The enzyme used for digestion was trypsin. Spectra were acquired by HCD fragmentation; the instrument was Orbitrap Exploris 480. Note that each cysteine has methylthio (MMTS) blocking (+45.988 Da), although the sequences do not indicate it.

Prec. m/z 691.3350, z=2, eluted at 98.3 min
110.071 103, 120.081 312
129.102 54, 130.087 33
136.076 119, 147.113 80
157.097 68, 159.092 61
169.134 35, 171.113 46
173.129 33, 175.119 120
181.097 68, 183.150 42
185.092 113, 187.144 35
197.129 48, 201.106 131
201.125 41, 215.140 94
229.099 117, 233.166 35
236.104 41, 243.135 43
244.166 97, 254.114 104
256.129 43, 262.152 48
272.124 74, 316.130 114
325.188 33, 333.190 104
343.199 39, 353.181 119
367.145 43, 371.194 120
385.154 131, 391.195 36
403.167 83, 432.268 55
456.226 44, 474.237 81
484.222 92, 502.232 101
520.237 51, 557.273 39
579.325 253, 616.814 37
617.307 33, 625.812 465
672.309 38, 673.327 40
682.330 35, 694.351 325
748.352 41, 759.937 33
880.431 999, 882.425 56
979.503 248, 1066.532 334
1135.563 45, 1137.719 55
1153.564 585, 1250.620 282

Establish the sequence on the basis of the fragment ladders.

Precursor: m/z 691.3350; charge: 2+; neutral mass: 1380.655 Da.

y-ion ladder, read starting at the C-terminus, from H2O plus a proton (19.018):
y1 175.119: +156.101 = R
y2 262.152: +87.033 = S
y3 333.190: +71.038 = A
y5 579.325: +246.135 = a gap that could be F + V
y6 694.351: +115.026 = D
y7 880.431: +186.080 = W
y8 979.503: +99.072 = V
y9 1066.532: +87.029 = S
y10 1153.564: +87.032 = S
y11 1250.620: +97.056 = P
Gap between the last y ion and the whole peptide (MH+): 131.04 = M

b ions in order from the N-terminus, measured from a proton (1.007):
b2 229.099: +228.092 = a gap that could be D + L/I, or E + V, or M + P, or N + N
b3 316.130: +87.031 = S
b4 403.167: +87.037 = S
b5 502.232: +99.065 = V

These steps get as far as MPSSVWD<246.135>ASR, leaving the gaps open.

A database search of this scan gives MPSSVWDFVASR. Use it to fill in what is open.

246.135 = FV (calculated 246.137)
Whole peptide: calculated 1380.650 Da, measured 1380.655.

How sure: 99%
Fragment annotation: 880.431 y7, 1153.564 y10, 625.812 y11²⁺, 1066.532 y9, 694.351 y6, 120.081 F immonium, 1250.620 y11, 579.325 y5, 979.503 y8, 385.154 b4-H2O, 201.106 a2, 175.119 y1, 371.194 PSSV internal, 229.099 b2, 316.130 b3, 185.092 PS internal, 333.190 y3, 254.114 PSS-H2O internal, 502.232 b5, 484.222 b5-H2O, 403.167 b4, 474.237 a5, 272.124 PSS internal, 157.097 PS-CO internal, 159.092 W immonium, 262.152 y2, 171.113 VA internal, 1135.563 y10-H2O, 557.273 PSSVW internal, 616.814 y11-H2O²⁺, 682.330 precursor-H2O²⁺, 617.307 y11-NH3²⁺